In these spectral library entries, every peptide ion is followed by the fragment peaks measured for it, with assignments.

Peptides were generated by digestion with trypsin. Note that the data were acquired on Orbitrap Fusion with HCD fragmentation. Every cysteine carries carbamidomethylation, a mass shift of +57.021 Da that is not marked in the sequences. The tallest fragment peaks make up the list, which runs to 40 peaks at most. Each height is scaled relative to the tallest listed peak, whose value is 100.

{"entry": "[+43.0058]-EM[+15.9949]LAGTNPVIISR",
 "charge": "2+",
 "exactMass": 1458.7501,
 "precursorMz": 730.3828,
 "peakList": {"120.081": 25.1, "129.102": 28.1, "136.076": 25.8, "147.113": 24.2, "157.133": 10.6, "173.386": 15.9, "175.119": [19.5, "y1"], "187.144": 72.6, "197.128": [13.6, "int. PV"], "201.123": [15.7, "int. IS"], "213.086": 13.5, "215.139": 23.5, "226.119": 11.0, "229.118": 14.4, "242.150": [10.8, "int. LAG"], "244.165": 10.4, "262.151": [19.6, "y2"], "274.187": 20.0, "320.091": [100.0, "b2"], "375.235": [23.8, "y3"], "433.176": [28.2, "b3"], "504.211": [13.3, "b4"], "617.324": 15.5, "619.328": 14.5, "661.362": 10.6, "684.439": [18.4, "y6"], "698.879": 10.4, "798.484": [16.1, "y7"], "828.446": 10.2, "899.527": [10.8, "y8"], "947.496": 11.3, "956.551": [66.1, "y9"], "974.523": 11.6, "983.546": 20.8, "1018.538": 11.5, "1027.587": [46.5, "y10"], "1127.609": 22.0, "1133.564": 22.9, "1140.671": [18.5, "y11"], "1246.648": 28.4}}
Probability: 90%

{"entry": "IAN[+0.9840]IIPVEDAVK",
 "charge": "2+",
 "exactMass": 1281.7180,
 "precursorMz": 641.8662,
 "peakList": {"120.081": 9.1, "129.102": [5.3, "y1-18"], "130.086": [2.7, "y1-17"], "136.076": 6.4, "147.113": [5.9, "y1"], "157.134": [16.6, "a2"], "169.134": [2.4, "int. PV-28"], "173.385": 4.5, "175.119": 3.6, "183.113": 2.5, "185.128": [15.1, "b2"], "185.165": 3.0, "197.128": [2.9, "int. PV"], "199.180": [5.7, "int. II-28"], "201.123": [15.2, "int. N[+0.9840]I-28"], "227.175": [5.7, "int. II"], "229.119": [8.0, "int. N[+0.9840]I"], "251.102": 2.9, "300.155": [62.3, "b3"], "317.218": [4.9, "y3"], "326.171": [6.1, "int. PVE"], "342.202": [4.4, "int. N[+0.9840]II"], "385.244": [30.9, "a4"], "394.124": 3.5, "398.239": 3.5, "413.239": [33.9, "b4"], "432.244": [3.0, "y4"], "441.197": [7.7, "int. PVED"], "481.300": 2.9, "498.327": [7.8, "a5"], "512.235": [13.1, "int. PVEDA"], "526.323": [3.1, "b5"], "549.804": [5.8, "y10(2+)"], "561.287": [6.7, "y5"], "583.306": 3.4, "611.303": [11.4, "int. PVEDAV"], "757.408": [100.0, "y7"], "870.492": [27.0, "y8"], "983.576": [4.5, "y9"], "1098.604": [14.6, "y10"]}}
Probability: 99%

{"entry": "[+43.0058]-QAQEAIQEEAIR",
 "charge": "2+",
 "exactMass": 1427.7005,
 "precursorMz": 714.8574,
 "peakList": {"120.081": 22.3, "126.055": 17.8, "129.102": 100.0, "130.086": 22.7, "136.075": 39.6, "147.113": 41.1, "171.149": 38.8, "172.072": [20.6, "b1"], "173.388": 37.9, "175.119": [43.6, "y1"], "185.128": 17.7, "200.139": 52.3, "218.150": 20.6, "228.134": 32.5, "240.134": 27.9, "243.108": [25.9, "b2"], "354.140": [19.4, "b3-17"], "500.211": [19.0, "b4"], "501.277": 18.0, "571.245": [19.6, "b5"], "584.018": 18.8, "584.799": [18.1, "y10-18(2+)"], "638.324": 21.1, "684.353": 23.4, "688.365": 18.4, "745.382": [25.0, "y6"], "837.422": 20.2, "858.470": [28.9, "y7"], "870.499": 29.0, "871.506": 65.8, "929.501": [46.0, "y8"], "942.545": 26.8, "1058.545": [37.4, "y9"], "1059.537": 37.8, "1087.504": 22.2, "1172.612": 33.6, "1200.584": 31.2, "1226.565": 17.7, "1228.666": 27.6, "1257.643": [26.0, "y11"]}}
Probability: 90%